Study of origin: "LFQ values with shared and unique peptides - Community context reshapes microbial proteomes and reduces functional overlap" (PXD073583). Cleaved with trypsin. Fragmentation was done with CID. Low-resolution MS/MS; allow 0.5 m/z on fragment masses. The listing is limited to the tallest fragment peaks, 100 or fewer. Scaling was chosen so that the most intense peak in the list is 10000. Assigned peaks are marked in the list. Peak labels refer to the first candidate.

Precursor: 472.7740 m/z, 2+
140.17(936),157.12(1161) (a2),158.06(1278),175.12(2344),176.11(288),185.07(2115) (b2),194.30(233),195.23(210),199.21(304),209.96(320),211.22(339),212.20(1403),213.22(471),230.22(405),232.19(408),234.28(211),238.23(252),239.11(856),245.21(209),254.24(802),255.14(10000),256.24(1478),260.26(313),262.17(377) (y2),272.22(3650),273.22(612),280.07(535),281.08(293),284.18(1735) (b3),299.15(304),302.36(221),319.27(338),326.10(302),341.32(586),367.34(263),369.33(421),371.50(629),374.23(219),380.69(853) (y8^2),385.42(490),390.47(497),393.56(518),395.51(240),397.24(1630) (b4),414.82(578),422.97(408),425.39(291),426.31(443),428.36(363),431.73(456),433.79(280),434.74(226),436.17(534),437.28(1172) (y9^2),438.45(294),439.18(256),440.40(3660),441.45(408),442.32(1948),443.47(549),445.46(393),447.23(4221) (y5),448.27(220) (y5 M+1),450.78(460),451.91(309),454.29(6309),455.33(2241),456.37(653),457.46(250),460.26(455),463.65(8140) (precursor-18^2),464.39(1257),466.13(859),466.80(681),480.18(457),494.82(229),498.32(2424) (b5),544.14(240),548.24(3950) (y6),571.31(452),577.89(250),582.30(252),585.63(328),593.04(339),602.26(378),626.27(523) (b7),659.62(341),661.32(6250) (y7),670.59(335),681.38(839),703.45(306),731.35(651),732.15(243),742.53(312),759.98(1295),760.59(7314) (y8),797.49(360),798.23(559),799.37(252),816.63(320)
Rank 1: ALVLTGAGDK
ID confidence: very strong
Alternatives: none close
Mods: none; Chemical formula: C41H73N11O14; Theoretical neutral mass: 943.5338 Da; Mass error: -0.4 ppm; Explained intensity: 39%; Cleavages seen: 7 of 9; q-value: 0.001; From protein: short-chain-enoyl-CoA hydratase (SAMN02745229_03522, A0A1M6DGN5); Residues: 48-57; Taxon: Butyrivibrio fibrisolvens; Residues the ladder does not order: G6-A7, D9-K10